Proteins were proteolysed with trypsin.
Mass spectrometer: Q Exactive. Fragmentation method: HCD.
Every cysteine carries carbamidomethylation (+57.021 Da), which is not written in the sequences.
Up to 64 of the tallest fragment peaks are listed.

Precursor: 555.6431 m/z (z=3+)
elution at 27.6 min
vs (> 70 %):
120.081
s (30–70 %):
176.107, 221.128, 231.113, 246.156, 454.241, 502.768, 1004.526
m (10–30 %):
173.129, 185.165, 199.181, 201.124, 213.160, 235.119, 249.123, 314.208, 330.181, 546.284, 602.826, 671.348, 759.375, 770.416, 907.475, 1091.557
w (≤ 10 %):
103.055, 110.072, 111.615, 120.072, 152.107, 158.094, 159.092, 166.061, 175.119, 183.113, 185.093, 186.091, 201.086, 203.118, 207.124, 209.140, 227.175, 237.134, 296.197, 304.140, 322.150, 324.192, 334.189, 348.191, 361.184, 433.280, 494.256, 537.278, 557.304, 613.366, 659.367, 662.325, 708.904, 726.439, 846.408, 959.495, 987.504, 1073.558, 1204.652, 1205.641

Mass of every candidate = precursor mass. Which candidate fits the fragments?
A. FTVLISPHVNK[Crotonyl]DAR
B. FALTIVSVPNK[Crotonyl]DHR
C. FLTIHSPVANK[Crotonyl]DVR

Option A.

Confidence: 99%
Matched peaks: imm(H) at 110.072; imm(F) at 120.081; y(1)-NH3 at 158.094; internal TV-CO at 173.129; y(1) at 175.119; internal TV-H2O at 183.113; internal SP at 185.093; internal VL-CO at 185.165; internal LI-CO at 199.181; internal TV at 201.124; internal PH-CO at 207.124; internal HV-CO at 209.140; internal VL at 213.160; a(2) at 221.128; internal LI at 227.175; b(2)-H2O at 231.113; internal PH at 235.119; internal HV at 237.134; y(2) at 246.156; b(2) at 249.123; internal TVL-H2O at 296.197; internal SPH-H2O at 304.140; internal TVL at 314.208; internal SPH at 322.150; b(3)-H2O at 330.181; internal PHV at 334.189; b(3) at 348.191; y(3) at 361.184; y(7)^2 at 454.241; y(8)-NH3^2 at 494.256; y(8)^2 at 502.768; y(9)-H2O^2 at 537.278; y(9)^2 at 546.284; y(4) at 557.304; y(10)^2 at 602.826; y(11)^2 at 659.367; y(5) at 671.348; y(12)^2 at 708.904; internal PHVNK[Crotonyl]D at 759.375; y(6) at 770.416; y(7) at 907.475; y(8)-NH3 at 987.504; y(8) at 1004.526; y(9)-H2O at 1073.558; y(9) at 1091.557; y(10) at 1204.652